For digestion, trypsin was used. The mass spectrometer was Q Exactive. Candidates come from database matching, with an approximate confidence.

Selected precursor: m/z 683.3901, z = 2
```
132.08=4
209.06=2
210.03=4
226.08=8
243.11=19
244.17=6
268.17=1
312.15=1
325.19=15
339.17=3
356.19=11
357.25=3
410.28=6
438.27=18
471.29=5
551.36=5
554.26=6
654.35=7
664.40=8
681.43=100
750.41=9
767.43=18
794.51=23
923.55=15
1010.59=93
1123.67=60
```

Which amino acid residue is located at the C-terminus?
K, that is, lysine.

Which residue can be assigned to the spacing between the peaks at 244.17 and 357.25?
A difference of 113.08 is observed; it matches leucine or isoleucine (L/I), residue mass 113.08.

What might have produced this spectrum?
NQLSEIPLNLPK (prob. 0.99)

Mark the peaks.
{"y6": 681.43, "y9": 1010.59, "y10": 1123.67, "y7": 794.51, "b2": 243.11, "int IPLN": 438.27, "y8": 923.55, "int PLN": 325.19, "b3": 356.19, "b2-NH3": 226.08, "y6-NH3": 664.40, "y2": 244.17, "b5-H2O": 554.26, "y4": 471.29, "b3-NH3": 339.17, "y3": 357.25}

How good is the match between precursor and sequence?
Against the calculated m/z of 683.3905, the error is -0.5 ppm.

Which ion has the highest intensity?
m/z 681.43 corresponds to y6, i.e. the last 6 residues (PLNLPK), charge 1+.